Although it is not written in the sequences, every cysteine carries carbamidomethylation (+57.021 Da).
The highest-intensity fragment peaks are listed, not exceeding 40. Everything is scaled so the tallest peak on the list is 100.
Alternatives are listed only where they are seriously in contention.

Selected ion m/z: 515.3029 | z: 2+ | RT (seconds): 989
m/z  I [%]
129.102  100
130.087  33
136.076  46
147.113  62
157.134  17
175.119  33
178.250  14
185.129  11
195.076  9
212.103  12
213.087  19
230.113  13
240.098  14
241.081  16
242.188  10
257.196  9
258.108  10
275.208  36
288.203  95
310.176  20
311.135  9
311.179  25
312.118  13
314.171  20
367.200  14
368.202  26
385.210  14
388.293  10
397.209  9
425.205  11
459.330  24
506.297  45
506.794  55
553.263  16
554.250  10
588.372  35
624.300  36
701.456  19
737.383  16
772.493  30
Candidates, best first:
1. QEALEAIKK [firm, 99%]
Mods: none; Chemical formula: C45H80N12O15; Error: +4.5 ppm; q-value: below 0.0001; Stretches of unproven order: Q1-E2
Annotation:
129.102  y1-H2O
130.087  y1-NH3
147.113  y1
157.134  int AL-CO
185.129  int AL
230.113  a2
240.098  b2-H2O
241.081  b2-NH3
242.188  int IK
257.196  y2-H2O
258.108  b2
275.208  y2
311.135  b3-H2O
312.118  b3-NH3
314.171  int EAL
385.210  int ALEA
388.293  y3
425.205  b4-NH3
459.330  y4
506.297  parent-H2O++
506.794  parent-H2O++ 13C
553.263  b5-H2O
554.250  b5-NH3
588.372  y5
624.300  b6-H2O
701.456  y6
737.383  b7-H2O
772.493  y7

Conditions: Organism: Moorella thermoacetica ATCC 39073. Recorded for this sample: strain: ATCC 39073. Proteins were digested with trypsin. Instrument: Orbitrap Fusion Lumos; fragmentation: HCD.